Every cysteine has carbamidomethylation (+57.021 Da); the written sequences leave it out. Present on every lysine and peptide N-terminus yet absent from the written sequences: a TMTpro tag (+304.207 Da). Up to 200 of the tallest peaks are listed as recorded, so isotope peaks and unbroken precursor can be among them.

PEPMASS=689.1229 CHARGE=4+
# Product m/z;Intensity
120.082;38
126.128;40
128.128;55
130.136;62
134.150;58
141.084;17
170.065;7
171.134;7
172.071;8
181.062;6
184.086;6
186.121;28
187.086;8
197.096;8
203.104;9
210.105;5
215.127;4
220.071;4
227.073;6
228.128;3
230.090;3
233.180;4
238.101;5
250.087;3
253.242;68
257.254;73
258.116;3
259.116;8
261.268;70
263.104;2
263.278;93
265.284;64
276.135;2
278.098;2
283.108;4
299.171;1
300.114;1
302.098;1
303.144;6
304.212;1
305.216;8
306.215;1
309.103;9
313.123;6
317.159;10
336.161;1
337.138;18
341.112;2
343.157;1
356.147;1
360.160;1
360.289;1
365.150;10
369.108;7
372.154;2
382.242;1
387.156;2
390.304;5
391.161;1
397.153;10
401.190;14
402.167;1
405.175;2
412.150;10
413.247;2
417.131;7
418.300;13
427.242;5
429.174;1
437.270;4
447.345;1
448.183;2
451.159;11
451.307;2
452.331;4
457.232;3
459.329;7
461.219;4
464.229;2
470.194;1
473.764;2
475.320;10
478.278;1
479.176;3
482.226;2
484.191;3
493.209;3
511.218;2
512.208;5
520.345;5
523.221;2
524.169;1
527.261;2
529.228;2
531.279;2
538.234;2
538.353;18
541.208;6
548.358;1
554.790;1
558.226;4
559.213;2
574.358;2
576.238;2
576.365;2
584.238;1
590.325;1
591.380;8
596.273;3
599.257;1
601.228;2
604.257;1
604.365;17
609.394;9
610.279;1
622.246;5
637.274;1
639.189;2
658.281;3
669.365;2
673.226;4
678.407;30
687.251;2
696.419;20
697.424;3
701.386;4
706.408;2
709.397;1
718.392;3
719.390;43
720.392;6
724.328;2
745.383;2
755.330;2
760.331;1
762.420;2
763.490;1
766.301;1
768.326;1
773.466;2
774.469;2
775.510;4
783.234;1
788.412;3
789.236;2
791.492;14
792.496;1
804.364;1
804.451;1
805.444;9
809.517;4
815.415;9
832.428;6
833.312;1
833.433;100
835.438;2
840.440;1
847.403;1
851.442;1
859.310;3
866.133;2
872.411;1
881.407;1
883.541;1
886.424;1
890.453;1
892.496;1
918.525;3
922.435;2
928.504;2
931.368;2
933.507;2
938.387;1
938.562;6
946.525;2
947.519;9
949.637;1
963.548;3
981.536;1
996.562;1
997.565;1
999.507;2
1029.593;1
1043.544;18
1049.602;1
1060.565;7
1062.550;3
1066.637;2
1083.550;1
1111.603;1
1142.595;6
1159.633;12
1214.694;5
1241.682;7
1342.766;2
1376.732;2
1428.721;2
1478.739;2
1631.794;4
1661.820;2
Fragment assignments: no assignments
Peptide call: no peptide assigned
Precursor neutral mass: 2752.462 Da

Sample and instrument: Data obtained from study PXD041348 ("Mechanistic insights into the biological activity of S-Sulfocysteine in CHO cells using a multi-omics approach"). This sample is of Cricetulus griseus origin. Sample details: run type: fraction series; strain: CHO-K1 GS; material: cells; extract: tryptic peptides, high pH reversed-phase fraction; fraction: fraction 2. The sample was digested using trypsin. Measured on timsTOF Pro.